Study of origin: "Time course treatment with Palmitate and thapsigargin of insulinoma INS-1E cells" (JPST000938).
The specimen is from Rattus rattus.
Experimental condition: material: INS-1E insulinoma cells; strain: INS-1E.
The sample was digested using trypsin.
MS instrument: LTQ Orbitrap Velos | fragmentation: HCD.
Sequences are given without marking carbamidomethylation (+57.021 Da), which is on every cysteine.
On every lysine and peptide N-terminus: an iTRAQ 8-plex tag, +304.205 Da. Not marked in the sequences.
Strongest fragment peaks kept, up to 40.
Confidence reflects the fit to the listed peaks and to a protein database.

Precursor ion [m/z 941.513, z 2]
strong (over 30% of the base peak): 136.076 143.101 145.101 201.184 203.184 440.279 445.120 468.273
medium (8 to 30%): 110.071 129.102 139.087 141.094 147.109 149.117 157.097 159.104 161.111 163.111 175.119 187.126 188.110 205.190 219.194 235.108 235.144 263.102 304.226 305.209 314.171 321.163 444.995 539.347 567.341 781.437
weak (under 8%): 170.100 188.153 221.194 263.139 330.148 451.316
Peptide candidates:
1. YVVDFLM[Oxidation]ENK (90%)
PTMs: oxidation on M7; Intensity explained: 32%; Bonds covered: 4 of 9; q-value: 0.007; Precursor neutral mass: 1881.011 Da
Annotated peaks:
m/z 451.316: y1
m/z 468.273: b1
m/z 567.341: b2
m/z 781.437: b4
m/z 440.279: a1
m/z 539.347: a2
m/z 314.171: int VVD
m/z 136.076: imm. Y
m/z 305.209: whole tag